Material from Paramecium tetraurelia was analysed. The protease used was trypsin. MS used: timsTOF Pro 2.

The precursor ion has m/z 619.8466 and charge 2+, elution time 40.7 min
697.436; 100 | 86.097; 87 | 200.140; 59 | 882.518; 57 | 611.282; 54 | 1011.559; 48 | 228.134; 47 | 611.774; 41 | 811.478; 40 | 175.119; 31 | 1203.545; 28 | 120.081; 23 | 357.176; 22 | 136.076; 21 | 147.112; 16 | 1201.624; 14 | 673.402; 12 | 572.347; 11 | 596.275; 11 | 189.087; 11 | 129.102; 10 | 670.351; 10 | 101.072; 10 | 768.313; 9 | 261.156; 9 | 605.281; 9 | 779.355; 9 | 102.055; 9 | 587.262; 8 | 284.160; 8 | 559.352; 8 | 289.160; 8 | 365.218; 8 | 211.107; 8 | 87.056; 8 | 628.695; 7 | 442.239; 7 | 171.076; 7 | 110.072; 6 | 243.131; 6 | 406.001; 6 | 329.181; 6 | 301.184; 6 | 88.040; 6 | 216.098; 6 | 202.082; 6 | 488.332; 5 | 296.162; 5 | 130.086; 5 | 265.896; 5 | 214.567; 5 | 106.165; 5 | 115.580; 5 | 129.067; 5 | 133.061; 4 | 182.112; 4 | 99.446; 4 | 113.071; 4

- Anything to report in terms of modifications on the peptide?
  No, there is none to report.

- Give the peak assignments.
  175.119 = y1 +R; 289.160 = y2 +N; 697.436 = y6; 811.478 = y7 +N; 882.518 = y8 +A; 1011.559 = y9 +E; 228.134 = b2 +NL; 357.176 = b3 +E; 211.107 = b2-NH3; 87.056 = a1; 200.140 = a2; 329.181 = a3; 243.131 = internal LE; 86.097 = immonium L/I; 102.055 = immonium E

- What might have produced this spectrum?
  NLEANPIVVNR
Probability correct: 0.99
Runners-up: none

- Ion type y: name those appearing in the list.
  y1, y2, y6, y7, y8 and y9.

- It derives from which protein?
  Protein kinase domain-containing protein (GSPATT00034577001, A0C2T2), residues 228 to 238.

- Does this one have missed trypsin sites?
  None present.

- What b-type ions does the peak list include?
  b2 and b3.